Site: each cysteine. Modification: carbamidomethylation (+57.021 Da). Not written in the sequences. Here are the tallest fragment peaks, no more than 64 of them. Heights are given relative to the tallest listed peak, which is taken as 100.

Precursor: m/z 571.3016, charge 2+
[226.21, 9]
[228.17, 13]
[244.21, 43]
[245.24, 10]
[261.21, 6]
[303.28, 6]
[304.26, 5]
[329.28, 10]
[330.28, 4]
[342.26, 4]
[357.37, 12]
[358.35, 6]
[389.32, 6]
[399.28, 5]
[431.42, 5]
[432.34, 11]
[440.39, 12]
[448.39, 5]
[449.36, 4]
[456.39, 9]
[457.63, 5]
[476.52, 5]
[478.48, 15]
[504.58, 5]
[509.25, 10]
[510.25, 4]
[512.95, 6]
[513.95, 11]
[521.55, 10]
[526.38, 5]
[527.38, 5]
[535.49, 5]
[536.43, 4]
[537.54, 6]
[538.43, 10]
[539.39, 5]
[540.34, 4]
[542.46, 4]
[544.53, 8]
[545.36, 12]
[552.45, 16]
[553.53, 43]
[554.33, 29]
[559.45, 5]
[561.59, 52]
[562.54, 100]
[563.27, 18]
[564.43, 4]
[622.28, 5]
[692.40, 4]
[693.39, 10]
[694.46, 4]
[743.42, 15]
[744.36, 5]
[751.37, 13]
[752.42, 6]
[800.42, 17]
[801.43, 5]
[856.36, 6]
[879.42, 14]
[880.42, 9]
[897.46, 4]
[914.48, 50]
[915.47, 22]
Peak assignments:
ion	m/z
b2	228.17
y2	303.28
b3	342.26
b4	399.28
y3	432.34
y4-H2O	527.38
y4	545.36
prec-H2O++	562.54
b7-H2O	692.40
b7-NH3	693.39
b7-NH3 M+1	694.46
y6	743.42
y6 M+1	744.36
y7	800.42
y7 M+1	801.43
y8-NH3	897.46
y8	914.48
y8 M+1	915.47
Likeliest peptide: VQNGPTLEQR
Reliability: 0.99
Lower-ranked matches: nothing close
Elemental formula: C47H80N16O17
Intensity explained: 38%
Backbone bonds with an ion: 6 of 9
Measured neutral mass: 1140.589 Da
Order not fixed by the main ion series: V1-Q2, P5-T6, Q9-R10

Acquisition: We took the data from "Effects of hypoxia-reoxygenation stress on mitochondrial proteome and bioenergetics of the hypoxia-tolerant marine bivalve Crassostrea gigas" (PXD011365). Sample organism: Magallana gigas. Sample conditions: material: gill mitochondria; extract: phosphoprotein-enriched mitochondrial proteins. The sample was digested using trypsin. MS2 resolution: low (0.5 m/z tolerance).